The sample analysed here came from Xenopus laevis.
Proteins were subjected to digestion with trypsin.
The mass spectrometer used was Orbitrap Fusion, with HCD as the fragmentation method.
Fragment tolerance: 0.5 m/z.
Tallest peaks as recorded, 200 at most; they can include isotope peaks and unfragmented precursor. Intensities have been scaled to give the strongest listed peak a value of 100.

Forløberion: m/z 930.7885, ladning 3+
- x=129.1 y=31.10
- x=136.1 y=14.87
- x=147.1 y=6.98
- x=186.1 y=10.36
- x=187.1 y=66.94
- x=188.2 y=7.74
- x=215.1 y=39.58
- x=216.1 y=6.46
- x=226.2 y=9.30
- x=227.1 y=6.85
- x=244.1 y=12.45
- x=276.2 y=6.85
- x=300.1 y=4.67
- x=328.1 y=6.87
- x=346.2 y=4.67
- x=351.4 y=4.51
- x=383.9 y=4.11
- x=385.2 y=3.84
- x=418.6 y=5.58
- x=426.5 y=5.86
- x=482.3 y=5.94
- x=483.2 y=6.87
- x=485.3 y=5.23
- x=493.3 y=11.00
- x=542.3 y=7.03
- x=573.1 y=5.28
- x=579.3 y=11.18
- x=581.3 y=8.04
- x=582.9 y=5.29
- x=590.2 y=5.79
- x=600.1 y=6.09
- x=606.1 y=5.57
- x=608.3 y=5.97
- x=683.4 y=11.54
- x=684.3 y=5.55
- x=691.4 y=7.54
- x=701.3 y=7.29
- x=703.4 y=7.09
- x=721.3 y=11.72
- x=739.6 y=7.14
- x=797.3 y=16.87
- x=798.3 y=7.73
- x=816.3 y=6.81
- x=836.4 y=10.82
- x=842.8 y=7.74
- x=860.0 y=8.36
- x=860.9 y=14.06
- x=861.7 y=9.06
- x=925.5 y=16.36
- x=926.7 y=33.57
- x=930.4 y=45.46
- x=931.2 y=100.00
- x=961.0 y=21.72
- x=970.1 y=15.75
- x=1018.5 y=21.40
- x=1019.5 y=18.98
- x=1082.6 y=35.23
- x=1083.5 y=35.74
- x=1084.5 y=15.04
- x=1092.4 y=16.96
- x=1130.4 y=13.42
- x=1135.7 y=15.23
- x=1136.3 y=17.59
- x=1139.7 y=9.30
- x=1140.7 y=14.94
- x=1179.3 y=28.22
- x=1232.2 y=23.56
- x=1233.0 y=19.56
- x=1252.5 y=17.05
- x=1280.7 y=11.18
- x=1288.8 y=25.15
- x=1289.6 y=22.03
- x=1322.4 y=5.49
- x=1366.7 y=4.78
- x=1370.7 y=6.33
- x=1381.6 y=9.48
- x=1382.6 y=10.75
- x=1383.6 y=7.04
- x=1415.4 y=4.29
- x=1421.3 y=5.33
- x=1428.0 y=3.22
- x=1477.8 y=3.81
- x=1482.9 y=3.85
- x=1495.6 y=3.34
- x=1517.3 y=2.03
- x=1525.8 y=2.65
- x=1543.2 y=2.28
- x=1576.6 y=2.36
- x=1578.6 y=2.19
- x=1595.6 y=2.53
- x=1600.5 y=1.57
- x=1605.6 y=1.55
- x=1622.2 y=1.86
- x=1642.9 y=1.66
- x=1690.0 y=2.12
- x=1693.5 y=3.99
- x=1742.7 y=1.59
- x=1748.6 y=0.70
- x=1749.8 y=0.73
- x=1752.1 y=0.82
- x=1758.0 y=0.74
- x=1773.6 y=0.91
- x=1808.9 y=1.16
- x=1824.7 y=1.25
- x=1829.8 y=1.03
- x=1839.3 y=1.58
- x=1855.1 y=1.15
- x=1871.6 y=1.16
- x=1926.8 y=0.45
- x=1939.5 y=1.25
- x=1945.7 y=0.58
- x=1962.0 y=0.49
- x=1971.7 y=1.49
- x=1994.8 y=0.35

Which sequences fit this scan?
TILSANNDHMAQIEGLMDDIDFKAK
Reliability: almost certain
Not ruled out: none

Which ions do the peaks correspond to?
187.1 = a2, 215.1 = b2, 1083.5 = b20-H2O++ or b20-NH3++, 1082.6 = y9, 129.1 = y1-H2O, 1288.8 = y23++, 1232.2 = y22++, 1252.5 = y11, 1092.4 = b20++, 1140.7 = b21-H2O++ or a11, 721.3 = y6, 493.3 = y4, 836.4 = y7, 1381.6 = y12, 691.4 = y12++, 703.4 = y6-H2O, 147.1 = y1, 328.1 = b3, 600.1 = b6, 608.3 = y5, 300.1 = a3, 346.2 = y3, 1477.8 = y13-NH3, 1595.6 = b15, 1578.6 = b15-NH3, 1962.0 = y17

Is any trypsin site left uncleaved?
No cut occurred after K23, so the count is 1.

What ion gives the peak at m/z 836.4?
That's y7 at m/z 836.4, in other words the last 7 residues (DIDFKAK), charge 1+.

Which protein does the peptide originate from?
Hypoxia up-regulated protein 1 (hyou1, Q566I3), residues 306 to 330 (other genes whose proteins hold it: 3).